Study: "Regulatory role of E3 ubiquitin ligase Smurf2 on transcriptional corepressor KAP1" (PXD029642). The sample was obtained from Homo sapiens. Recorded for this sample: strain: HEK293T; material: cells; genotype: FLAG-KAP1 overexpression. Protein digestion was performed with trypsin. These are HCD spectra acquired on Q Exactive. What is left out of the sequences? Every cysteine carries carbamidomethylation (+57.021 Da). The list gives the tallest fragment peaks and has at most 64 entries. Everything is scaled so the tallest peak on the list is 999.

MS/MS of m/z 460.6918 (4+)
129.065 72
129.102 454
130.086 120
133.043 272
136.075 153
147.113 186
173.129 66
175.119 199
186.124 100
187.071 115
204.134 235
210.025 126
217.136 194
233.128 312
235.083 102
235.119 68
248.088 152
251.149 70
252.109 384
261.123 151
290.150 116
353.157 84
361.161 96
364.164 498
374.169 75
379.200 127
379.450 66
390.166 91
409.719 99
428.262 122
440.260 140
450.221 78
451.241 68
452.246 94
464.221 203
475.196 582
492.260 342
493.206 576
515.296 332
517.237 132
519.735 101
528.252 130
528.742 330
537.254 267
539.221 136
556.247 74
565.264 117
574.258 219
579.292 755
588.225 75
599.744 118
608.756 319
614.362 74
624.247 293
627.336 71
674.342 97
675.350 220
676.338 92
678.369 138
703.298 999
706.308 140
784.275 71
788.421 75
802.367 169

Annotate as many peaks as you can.
y_1: 147.113
y_2: 204.134
y_3: 364.164
y_4: 493.206
y_5: 624.247
y_6: 784.275
b_2: 252.109
b_3: 353.157
b_5: 539.221
b_8++: 464.221
b_9++: 528.742
b_10++: 608.756
y_1-H2O: 129.102
y_1-NH3: 130.086
y_2-H2O: 186.124
y_4-H2O: 475.196
b_2-NH3: 235.083
b_9-H2O++: 519.735
int PYE: 390.166
imm C(cam): 133.043
imm Y: 136.075

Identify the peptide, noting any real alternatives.
* NHTGEKPYECMECGK (prob. 0.99)
Likely also present: SRSGEGEVSGLM(ox)R (3+), giving y_1 175.119, y_4 492.260, b_5 517.237, b_6 574.258, y_5 579.292, b_7 703.298, b_8 802.367